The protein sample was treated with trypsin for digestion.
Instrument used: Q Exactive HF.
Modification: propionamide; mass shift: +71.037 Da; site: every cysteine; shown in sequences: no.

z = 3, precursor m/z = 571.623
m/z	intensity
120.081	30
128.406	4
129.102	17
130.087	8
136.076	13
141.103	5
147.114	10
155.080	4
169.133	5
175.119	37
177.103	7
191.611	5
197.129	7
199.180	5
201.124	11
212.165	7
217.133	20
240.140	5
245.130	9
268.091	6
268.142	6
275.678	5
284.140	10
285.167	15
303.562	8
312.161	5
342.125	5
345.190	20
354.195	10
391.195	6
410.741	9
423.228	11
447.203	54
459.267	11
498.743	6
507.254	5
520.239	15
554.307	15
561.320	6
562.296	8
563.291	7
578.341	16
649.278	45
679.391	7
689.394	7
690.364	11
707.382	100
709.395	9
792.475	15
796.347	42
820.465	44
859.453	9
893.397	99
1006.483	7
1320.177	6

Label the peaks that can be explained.
y1 +R 175.119, y3 +SE 391.195, y4 +E 520.239, y5 +E 649.278, y6 +F 796.347, y7 +P 893.397, y7^2 447.203, y8 +L 1006.483, b2 +QR 285.167, b3^2 +P 191.611, b4^2 +P 240.140, b5 +V 578.341, b6 +E 707.382, b6^2 354.195, b7 +L 820.465, b7^2 410.741, b8^2 +P 459.267, b2-NH3 268.142, b6-H2O^2 345.190, a6 679.391, a7 792.475, int PV-CO 169.133, int PV 197.129, int PF-CO 217.133, int PF 245.130, imm(F) 120.081

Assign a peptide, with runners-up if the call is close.
QRPPVELPFEESER (prob. 99%)

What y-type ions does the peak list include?
y1, y3, y4, y5, y6, y7 and y8.

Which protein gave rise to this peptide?
Large ribosomal subunit protein mL40 (MRPL40, A0AAA9SEM5), residues 379 to 392.

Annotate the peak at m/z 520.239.
m/z 520.239 is y4: the last 4 residues (ESER), charge 1+.

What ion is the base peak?
The peak at m/z 707.382 is b6: the first 6 residues (QRPPVE), charge 1+.